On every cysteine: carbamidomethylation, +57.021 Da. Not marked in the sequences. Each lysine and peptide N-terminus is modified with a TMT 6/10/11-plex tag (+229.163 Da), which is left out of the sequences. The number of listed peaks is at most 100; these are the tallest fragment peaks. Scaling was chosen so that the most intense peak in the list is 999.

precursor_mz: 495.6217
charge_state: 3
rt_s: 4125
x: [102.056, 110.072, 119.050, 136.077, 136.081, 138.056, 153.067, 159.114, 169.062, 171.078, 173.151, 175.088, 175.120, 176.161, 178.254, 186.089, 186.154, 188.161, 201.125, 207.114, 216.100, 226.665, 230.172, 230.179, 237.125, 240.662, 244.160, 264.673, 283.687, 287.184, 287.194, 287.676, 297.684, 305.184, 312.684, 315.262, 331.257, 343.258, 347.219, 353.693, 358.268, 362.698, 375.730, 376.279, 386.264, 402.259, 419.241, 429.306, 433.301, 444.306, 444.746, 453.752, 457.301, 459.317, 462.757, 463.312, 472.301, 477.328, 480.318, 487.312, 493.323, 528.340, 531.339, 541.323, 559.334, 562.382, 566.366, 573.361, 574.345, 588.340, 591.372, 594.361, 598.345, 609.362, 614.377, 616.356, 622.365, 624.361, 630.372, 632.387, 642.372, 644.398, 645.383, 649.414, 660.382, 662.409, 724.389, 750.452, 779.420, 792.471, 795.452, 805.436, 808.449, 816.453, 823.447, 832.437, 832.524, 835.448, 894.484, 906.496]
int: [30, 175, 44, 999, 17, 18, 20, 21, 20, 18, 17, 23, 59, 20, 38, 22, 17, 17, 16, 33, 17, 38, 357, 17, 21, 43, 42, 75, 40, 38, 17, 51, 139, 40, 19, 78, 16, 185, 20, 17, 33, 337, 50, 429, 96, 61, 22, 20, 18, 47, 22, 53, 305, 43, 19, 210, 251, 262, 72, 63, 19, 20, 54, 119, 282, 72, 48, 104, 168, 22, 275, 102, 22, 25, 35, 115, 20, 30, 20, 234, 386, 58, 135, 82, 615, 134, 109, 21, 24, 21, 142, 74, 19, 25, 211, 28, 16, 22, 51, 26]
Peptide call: LESTYANTK
Confidence: very high, 99%
Modifications: only the fixed ones
Error: +9.7 ppm
Backbone bonds with an ion: 8 of 8
Species: Desulfitobacterium hafniense
Peak labels:
* 376.28 = y1 +K
* 477.33 = y2 +T
* 591.37 = y3 +N
* 662.41 = y4 +A
* 343.26 = b1 +L
* 472.30 = b2 +E
* 559.33 = b3 +S
* 660.38 = b4 +T
* 823.45 = b5 +Y
* 894.48 = b6 +A
* 358.27 = y1-H2O
* 459.32 = y2-H2O
* 573.36 = y3-H2O
* 574.35 = y3-NH3
* 287.18 = y3-H2O²⁺
* 287.68 = y3-NH3²⁺
* 644.40 = y4-H2O
* 645.38 = y4-NH3
* 808.45 = y5-NH3
* 541.32 = b3-H2O
* 642.37 = b4-H2O
* 805.44 = b5-H2O
* 315.26 = a1
* 444.31 = a2
* 531.34 = a3
* 632.39 = a4
* 795.45 = a5
* 186.09 = int AN
* 216.10 = int NT
* 102.06 = E immonium
* 136.08 = Y immonium
* 230.17 = intact tag

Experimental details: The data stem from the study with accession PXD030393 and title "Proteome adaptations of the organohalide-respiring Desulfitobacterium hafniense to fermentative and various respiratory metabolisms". The sample originates from Desulfitobacterium hafniense DCB-2. The sample: strain: DCB-2; material: cells; extract: OFF-Gel peptide fraction; fraction: 06. Peptides were generated by digestion with trypsin. For these measurements the instrument was Orbitrap Fusion Lumos and fragmentation was done by HCD.